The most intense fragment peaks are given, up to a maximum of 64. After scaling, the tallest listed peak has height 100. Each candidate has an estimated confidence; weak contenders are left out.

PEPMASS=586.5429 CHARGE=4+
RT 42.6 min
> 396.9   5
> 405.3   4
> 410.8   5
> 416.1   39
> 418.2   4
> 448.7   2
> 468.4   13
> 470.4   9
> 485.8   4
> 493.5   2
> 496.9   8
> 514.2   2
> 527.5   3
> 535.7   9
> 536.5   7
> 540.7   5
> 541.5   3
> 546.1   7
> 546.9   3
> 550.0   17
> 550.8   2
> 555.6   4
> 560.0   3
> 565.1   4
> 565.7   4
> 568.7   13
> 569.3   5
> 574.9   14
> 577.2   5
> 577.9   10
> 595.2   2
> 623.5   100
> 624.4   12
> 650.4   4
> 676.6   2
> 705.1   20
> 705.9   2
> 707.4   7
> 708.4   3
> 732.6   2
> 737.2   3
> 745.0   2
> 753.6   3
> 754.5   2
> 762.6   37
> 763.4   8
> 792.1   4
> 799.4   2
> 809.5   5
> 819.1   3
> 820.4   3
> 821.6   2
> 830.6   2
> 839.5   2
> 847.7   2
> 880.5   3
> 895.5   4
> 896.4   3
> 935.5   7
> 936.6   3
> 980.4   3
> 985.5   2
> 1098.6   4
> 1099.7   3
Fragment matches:
* 623.5 = y11^2
* 416.1 = y11^3
* 762.6 = y13^2
* 705.1 = y12^2 or b15^2
* 550.0 = b11^2
* 574.9 = y10^2
* 468.4 = b10^2 or y7^2
* 470.4 = y12^3
* 496.9 = y8^2
* 707.4 = b8
* 1098.6 = b11
* 650.4 = b7
* 708.4 = b8 iso1
* 819.1 = y14^2
* 1099.7 = b11 iso1
Peptide matches: {"IAHSVAAGLDYPGVGPEHAYYR": "fairly high"}
Modified residues: none
Error: -0.8 ppm
Share of listed intensity explained: 58%
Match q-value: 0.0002
Measured neutral mass: 2342.142 Da
Order not shown by the fragments: I1-A7, G13-V14, G15-R22

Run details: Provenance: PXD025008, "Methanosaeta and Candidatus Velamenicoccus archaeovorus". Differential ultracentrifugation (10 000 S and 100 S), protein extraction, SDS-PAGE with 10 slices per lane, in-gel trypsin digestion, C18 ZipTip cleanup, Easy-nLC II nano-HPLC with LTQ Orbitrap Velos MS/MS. Sample conditions: run type: fraction series; organism: Methanosaeta and Candidatus Velamenicoccus archaeovorus (enrichment culture); material: cells; medium: methanogenic medium with limonene as carbon source; extract: 10 000 S pellet (10kS cells); fraction: gel slice 01. The sample was digested using trypsin. How were the spectra acquired? On LTQ Orbitrap Velos, using CID. Fragment tolerance: 0.5 m/z.